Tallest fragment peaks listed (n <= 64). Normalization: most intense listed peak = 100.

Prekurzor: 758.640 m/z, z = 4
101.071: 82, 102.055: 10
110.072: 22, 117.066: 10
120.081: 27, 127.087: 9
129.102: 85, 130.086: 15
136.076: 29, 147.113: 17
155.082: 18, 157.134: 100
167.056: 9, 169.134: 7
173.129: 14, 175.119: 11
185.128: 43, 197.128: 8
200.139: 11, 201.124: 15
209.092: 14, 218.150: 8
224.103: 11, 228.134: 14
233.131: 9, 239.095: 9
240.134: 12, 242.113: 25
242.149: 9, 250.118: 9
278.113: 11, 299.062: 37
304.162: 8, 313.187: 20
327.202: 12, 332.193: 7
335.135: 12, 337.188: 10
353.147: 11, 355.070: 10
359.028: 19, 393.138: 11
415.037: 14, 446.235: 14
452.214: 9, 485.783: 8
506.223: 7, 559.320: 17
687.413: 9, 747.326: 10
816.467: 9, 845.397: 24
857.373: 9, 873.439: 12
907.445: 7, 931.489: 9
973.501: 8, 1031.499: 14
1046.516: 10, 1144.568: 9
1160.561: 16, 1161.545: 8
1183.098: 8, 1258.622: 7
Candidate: AIQPGSINYDLLKTENLNDDEKLNNAK selected as M+1
ID confidence: likely
Next best: AIQPGSIN[Deamidated]YDLLKTENLNDDEKLNNAK (long shot)
Precursor neutral mass: 3030.531 Da (M+1 peak)
Annotated peaks for the first candidate:
imm(Q): 101.07
imm(E): 102.06
y1-18: 129.10
y1-17: 130.09
imm(Y): 136.08
y1: 147.11
a2: 157.13
b2: 185.13
y2-18: 200.14
y2-17: 201.12
y2: 218.15
int(PGS-18): 224.10
int(PGS): 242.11
b3: 313.19
y3: 332.19
int(NYD): 393.14
y4: 446.24
int(INYD): 506.22
y5: 559.32
y6: 687.41
y7: 816.47
y15^2: 873.44
y8: 931.49
y9: 1046.52
y10: 1160.56

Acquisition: The sample derives from Homo sapiens. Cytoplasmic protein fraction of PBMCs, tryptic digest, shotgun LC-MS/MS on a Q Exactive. Conditions of this sample: material: peripheral blood mononuclear cells; treatment: inflammatory stimulation plus dexamethasone; extract: cytoplasmic proteins. Dissociation method: HCD.